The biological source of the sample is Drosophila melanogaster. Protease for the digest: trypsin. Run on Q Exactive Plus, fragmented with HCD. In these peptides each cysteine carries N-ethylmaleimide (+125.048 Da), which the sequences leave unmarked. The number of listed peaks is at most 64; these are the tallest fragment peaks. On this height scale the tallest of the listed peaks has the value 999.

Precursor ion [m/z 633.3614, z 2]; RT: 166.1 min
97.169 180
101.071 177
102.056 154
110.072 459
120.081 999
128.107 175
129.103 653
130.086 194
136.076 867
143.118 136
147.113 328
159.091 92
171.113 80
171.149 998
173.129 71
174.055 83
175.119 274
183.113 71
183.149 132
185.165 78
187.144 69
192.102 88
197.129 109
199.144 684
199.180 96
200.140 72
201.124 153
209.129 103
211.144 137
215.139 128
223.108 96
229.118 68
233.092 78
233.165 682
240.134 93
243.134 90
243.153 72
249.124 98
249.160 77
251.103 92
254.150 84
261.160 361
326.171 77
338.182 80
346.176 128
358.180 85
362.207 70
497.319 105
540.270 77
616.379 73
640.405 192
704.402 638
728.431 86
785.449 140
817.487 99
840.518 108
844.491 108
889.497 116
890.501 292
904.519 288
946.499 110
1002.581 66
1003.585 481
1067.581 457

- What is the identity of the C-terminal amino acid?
  Lysine, K.

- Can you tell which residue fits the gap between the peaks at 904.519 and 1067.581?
  The separation is 163.062, consistent with tyrosine (Y) at residue mass 163.063.

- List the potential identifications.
  VVYSLPM(+15.99)LSIK (firm)

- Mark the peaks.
  147.113 [y1], 704.402 [y6], 817.487 [y7], 904.519 [y8], 1067.581 [y9], 199.144 [b2], 362.207 [b3], 129.103 [y1-H2O], 130.086 [y1-NH3], 640.405 [y6-CH4SO], 840.518 [y8-CH4SO], 1003.585 [y9-CH4SO], 171.149 [a2], 358.180 [internal-LPM(+15.99)], 136.076 [imm(Y)]